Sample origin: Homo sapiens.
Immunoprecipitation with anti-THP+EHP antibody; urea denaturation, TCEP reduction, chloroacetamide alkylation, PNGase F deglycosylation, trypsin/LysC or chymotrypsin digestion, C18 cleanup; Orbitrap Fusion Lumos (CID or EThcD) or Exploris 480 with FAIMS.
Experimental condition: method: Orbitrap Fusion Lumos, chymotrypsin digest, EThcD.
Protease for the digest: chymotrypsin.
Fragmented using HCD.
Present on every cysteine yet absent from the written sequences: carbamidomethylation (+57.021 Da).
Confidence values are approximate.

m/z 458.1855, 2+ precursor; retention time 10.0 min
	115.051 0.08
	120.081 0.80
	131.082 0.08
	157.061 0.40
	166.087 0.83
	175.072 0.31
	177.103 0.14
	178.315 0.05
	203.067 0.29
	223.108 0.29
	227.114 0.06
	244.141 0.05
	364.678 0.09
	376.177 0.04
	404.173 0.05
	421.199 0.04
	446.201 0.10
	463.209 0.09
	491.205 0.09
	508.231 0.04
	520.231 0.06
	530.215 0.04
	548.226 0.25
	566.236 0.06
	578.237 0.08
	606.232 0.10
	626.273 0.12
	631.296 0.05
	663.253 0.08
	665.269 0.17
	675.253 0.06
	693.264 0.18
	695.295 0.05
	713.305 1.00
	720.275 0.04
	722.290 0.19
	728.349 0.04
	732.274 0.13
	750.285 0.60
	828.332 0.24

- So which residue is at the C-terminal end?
  Phenylalanine, symbol F.

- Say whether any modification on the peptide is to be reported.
  No reportable modification.

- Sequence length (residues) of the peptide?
  It contains 8 residues.

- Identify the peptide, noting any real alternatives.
  SDSRCSGF (99%)

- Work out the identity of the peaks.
  * 120.081 = immonium F
* 166.087 = y(1)
* 175.072 = a(2)
* 203.067 = b(2)
* 223.108 = y(2)
* 244.141 = int. SR
* 404.173 = int. SRC
* 446.201 = b(4)
* 491.205 = int. SRCS
* 578.237 = a(5)
* 606.232 = b(5)
* 626.273 = y(5)
* 665.269 = a(6)
* 675.253 = b(6)-H2O
* 693.264 = b(6)
* 695.295 = y(6)-H2O
* 713.305 = y(6)
* 722.290 = a(7)
* 732.274 = b(7)-H2O
* 750.285 = b(7)
* 828.332 = y(7)